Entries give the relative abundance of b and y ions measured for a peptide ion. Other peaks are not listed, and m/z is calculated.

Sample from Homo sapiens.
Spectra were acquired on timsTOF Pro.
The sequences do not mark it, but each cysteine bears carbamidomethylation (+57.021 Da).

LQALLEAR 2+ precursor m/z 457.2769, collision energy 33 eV
246.156[48%] "y(2)"
313.187[26%] "b(3)"
375.199[41%] "y(3)"
488.283[36%] "y(4)"
601.367[100%] "y(5)"
672.404[50%] "y(6)"
800.462[55%] "y(7)"

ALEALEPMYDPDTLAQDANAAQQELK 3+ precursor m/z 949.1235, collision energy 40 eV
314.171[97%] "b(3)"
385.208[97%] "b(4)"
498.292[96%] "b(5)"
517.298[34%] "y(4)"
544.273[41%] "y(10)^2+"
608.302[95%] "y(11)^2+"
627.335[87%] "b(6)"
645.357[50%] "y(5)"
700.362[100%] "y(13)^2+"
716.394[66%] "y(6)"
787.431[40%] "y(7)"
808.400[83%] "y(15)^2+"
855.428[29%] "b(8)"
856.926[83%] "y(16)^2+"
901.474[18%] "y(8)"
914.440[48%] "y(17)^2+"
972.511[40%] "y(9)"
995.971[32%] "y(18)^2+"
1018.491[34%] "b(9)"
1087.538[22%] "y(10)"
1110.018[57%] "y(20)^2+"
1133.518[39%] "b(10)"
1174.539[93%] "y(21)^2+"
1215.596[71%] "y(11)"
1286.634[18%] "y(12)"
1559.730[50%] "b(14)"

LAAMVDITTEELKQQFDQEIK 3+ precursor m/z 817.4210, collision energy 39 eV
517.298[83%] "y(4)"
601.301[27%] "b(6)"
632.325[57%] "y(5)"
703.370[30%] "y(11)^2+"
779.393[42%] "y(6)"
818.415[56%] "y(13)^2+"
925.481[46%] "y(15)^2+"
982.994[61%] "y(16)^2+"
1032.528[100%] "y(17)^2+"
1035.510[23%] "y(8)"
1098.049[61%] "y(18)^2+"
1133.567[80%] "y(19)^2+"
1169.086[73%] "y(20)^2+"
1276.690[9%] "y(10)"

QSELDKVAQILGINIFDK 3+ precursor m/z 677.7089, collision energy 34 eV
409.208[100%] "y(3)"
500.259[94%] "b(9)^2+"
522.292[41%] "y(4)"
573.251[54%] "b(5)"
749.419[80%] "y(6)"
806.441[10%] "y(7)"
871.452[50%] "b(8)"
908.514[95%] "y(16)^2+"
919.525[60%] "y(8)"
952.030[30%] "y(17)^2+"
999.511[67%] "b(9)"
1032.609[25%] "y(9)"
1112.595[25%] "b(10)"
1231.704[48%] "y(11)"

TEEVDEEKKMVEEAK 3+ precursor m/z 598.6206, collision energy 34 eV
347.193[18%] "y(3)"
476.235[93%] "y(4)"
575.304[61%] "y(5)"
610.813[100%] "y(10)^2+"
659.813[65%] "b(11)^2+"
706.344[55%] "y(6)"
717.861[82%] "y(12)^2+"
782.382[63%] "y(13)^2+"
834.439[73%] "y(7)"
962.534[48%] "y(8)"
1220.619[52%] "y(10)"
1335.646[40%] "y(11)"

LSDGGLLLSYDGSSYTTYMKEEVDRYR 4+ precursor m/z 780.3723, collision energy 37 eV
430.193[100%] "b(5)"
543.277[74%] "b(6)"
656.361[61%] "b(7)"
708.379[20%] "y(5)"
745.359[54%] "y(11)^2+"
769.445[54%] "b(8)"
795.883[86%] "y(12)^2+"
920.930[77%] "y(14)^2+"
1050.471[75%] "y(17)^2+"
1132.002[54%] "y(18)^2+"
1175.518[89%] "y(19)^2+"

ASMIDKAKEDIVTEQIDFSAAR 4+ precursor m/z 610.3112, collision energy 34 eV
317.193[58%] "y(3)"
404.225[91%] "y(4)"
487.752[35%] "b(9)^2+"
551.294[33%] "y(5)"
651.342[29%] "b(12)^2+"
666.321[100%] "y(6)"
717.360[82%] "b(7)"
766.387[47%] "b(14)^2+"
779.405[37%] "y(7)"
845.455[40%] "b(8)"
1089.525[30%] "b(10)"

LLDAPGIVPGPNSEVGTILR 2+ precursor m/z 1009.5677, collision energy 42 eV
342.202[40%] "b(3)"
401.287[48%] "y(3)"
413.239[93%] "b(4)"
510.292[40%] "b(5)"
559.356[100%] "y(5)"
567.314[73%] "b(6)"
680.398[45%] "b(7)"
779.466[60%] "b(8)"
1085.595[27%] "y(10)"
1142.616[11%] "y(11)"
1239.669[27%] "y(12)"
1338.738[17%] "y(13)"

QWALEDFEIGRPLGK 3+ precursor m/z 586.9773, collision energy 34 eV
370.742[9%] "y(7)^2+"
386.182[34%] "b(3)"
414.271[41%] "y(4)"
435.264[59%] "y(8)^2+"
508.798[64%] "y(9)^2+"
566.311[53%] "y(10)^2+"
570.372[45%] "y(5)"
627.394[38%] "y(6)"
630.833[66%] "y(11)^2+"
687.375[49%] "y(12)^2+"
740.478[100%] "y(7)"
869.520[25%] "y(8)"
1016.589[23%] "y(9)"
1131.616[33%] "y(10)"
1260.658[24%] "y(11)"

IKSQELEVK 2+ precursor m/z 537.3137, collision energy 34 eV
246.181[100%] "y(2)"
375.224[24%] "y(3)"
488.308[38%] "y(4)"
617.350[27%] "y(5)"
745.409[51%] "y(6)"
828.446[22%] "b(7)"
832.441[41%] "y(7)"
960.536[50%] "y(8)"

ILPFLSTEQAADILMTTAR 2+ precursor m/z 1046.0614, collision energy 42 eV
324.228[38%] "b(3)"
448.251[26%] "y(4)"
471.297[63%] "b(4)"
579.292[100%] "y(5)"
584.381[62%] "b(5)"
671.413[37%] "b(6)"
692.376[71%] "y(6)"
772.460[40%] "b(7)"
805.460[48%] "y(7)"
901.503[43%] "b(8)"
920.487[21%] "y(8)"
991.524[20%] "y(9)"
1029.562[31%] "b(9)"
1062.561[62%] "y(10)"
1100.599[17%] "b(10)"
1190.620[37%] "y(11)"

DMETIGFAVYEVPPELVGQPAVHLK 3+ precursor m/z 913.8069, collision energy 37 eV
247.075[64%] "b(2)"
376.117[17%] "b(3)"
397.256[79%] "y(3)"
477.165[38%] "b(4)"
590.249[72%] "b(5)"
647.271[78%] "b(6)"
664.414[18%] "y(6)"
692.901[100%] "y(13)^2+"
794.339[35%] "b(7)"
806.956[27%] "y(15)^2+"
849.494[8%] "y(8)"
865.376[41%] "b(8)"
888.488[68%] "y(16)^2+"
938.022[35%] "y(17)^2+"
948.562[55%] "y(9)"
973.541[54%] "y(18)^2+"
1047.075[56%] "y(19)^2+"
1061.647[51%] "y(10)"
1075.586[78%] "y(20)^2+"
1132.128[38%] "y(21)^2+"
1182.652[58%] "y(22)^2+"
1190.689[22%] "y(11)"
1247.173[75%] "y(23)^2+"
1287.742[18%] "y(12)"
1384.795[21%] "y(13)"

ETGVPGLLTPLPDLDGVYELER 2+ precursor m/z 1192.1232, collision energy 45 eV
387.187[100%] "b(4)"
654.346[63%] "b(7)"
709.352[53%] "y(5)"
767.430[62%] "b(8)"
808.420[100%] "y(6)"
865.441[62%] "y(7)"
868.477[64%] "b(9)"
1078.614[60%] "b(11)"
1290.694[76%] "b(13)"
1305.632[95%] "y(11)"
1515.769[96%] "y(13)"